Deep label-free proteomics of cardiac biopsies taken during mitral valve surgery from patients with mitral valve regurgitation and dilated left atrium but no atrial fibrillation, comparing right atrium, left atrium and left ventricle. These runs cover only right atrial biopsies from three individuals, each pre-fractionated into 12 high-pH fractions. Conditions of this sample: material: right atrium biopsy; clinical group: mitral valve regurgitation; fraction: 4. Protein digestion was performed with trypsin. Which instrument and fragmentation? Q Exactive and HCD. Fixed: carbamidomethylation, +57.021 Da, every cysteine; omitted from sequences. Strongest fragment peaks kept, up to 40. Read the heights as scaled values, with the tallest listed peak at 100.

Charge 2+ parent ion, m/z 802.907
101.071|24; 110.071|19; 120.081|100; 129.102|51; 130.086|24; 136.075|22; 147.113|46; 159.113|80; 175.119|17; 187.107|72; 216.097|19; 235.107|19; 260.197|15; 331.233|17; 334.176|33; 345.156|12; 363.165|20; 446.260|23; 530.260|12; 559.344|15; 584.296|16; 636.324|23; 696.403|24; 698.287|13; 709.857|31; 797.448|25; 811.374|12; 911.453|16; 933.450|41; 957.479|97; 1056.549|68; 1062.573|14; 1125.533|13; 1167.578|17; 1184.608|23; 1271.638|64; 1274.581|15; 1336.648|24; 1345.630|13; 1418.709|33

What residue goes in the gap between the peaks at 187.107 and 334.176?
Measured gap 147.069 versus residue mass 147.068: a match to phenylalanine (F).

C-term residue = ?
Lysine [K].

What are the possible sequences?
SVFSQVCTHLDALK (almost certain)

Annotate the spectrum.
147.113 y1+ | 260.197 y2+ | 331.233 y3+ | 446.260 y4+ | 559.344 y5+ | 696.403 y6+ | 797.448 y7+ | 957.479 y8+ | 1056.549 y9+ | 1184.608 y10+ | 1271.638 y11+ | 636.324 y11++ | 1418.709 y12+ | 709.857 y12++ | 187.107 b2+ | 334.176 b3+ | 1274.581 b11+ | 1345.630 b12+ | 129.102 y1-H2O+ | 130.086 y1-NH3+ | 1167.578 y10-NH3+ | 584.296 y10-NH3++ | 159.113 a2+ | 216.097 int(SQ) | 235.107 int(FS) | 345.156 int(FSQ-H2O) | 363.165 int(FSQ) | 101.071 immonium Q | 110.071 immonium H | 120.081 immonium F

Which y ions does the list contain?
y1, y2, y3, y4, y5, y6, y7, y8, y9, y10, y11 and y12.

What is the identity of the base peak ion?
The annotation at m/z 120.081 is immonium F, which stands for the immonium ion of phenylalanine.